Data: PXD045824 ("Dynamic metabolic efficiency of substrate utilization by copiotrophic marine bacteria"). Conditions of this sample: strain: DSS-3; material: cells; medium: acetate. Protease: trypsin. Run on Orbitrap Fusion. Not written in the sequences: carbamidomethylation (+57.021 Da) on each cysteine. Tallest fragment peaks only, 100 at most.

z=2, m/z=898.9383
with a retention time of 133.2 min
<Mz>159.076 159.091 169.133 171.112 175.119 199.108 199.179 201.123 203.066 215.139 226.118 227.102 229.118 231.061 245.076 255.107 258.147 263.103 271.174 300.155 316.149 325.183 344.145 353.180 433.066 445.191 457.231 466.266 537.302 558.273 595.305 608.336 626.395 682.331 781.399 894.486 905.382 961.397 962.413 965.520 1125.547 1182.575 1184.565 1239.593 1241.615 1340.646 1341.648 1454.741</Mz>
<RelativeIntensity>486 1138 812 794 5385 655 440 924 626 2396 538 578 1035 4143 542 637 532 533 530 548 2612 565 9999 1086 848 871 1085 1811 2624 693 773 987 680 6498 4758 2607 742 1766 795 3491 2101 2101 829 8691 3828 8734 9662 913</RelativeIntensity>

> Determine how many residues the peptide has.
16 amino acid residues.

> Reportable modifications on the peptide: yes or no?
The answer is no.

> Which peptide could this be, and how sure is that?
DDLLTGGCALVSCFIR
Probability correct: 99%

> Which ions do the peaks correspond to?
344.145 -> b3+ | 1341.648 -> y12+ iso1 | 1340.646 -> y12+ | 1239.593 -> y11+ | 682.331 -> y5+ | 175.119 -> y1+ | 781.399 -> y6+ | 231.061 -> b2+ | 965.520 -> y8+ | 316.149 -> a3+ | 894.486 -> y7+ | 215.139 -> int. LT | 1125.547 -> y9+ | 1182.575 -> y10+ | 457.231 -> b4+ | 229.118 -> int. DL | 201.123 -> int. DL-CO | 1184.565 -> b12-H2O+ | 595.305 -> y4+ | 558.273 -> b5+ | 203.066 -> a2+ | 271.174 -> y2-NH3+ | 159.076 -> int. TG

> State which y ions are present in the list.
y1, y4, y5, y6, y7, y8, y9, y10, y11 and y12.

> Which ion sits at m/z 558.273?
For m/z 558.273, the assignment is b5+: the first 5 residues (DDLLT), charge 1+.

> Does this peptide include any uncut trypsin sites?
No.

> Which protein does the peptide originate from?
DNA topoisomerase 4 subunit B (parE, Q5LU07, Ruegeria pomeroyi), residues 329 to 344.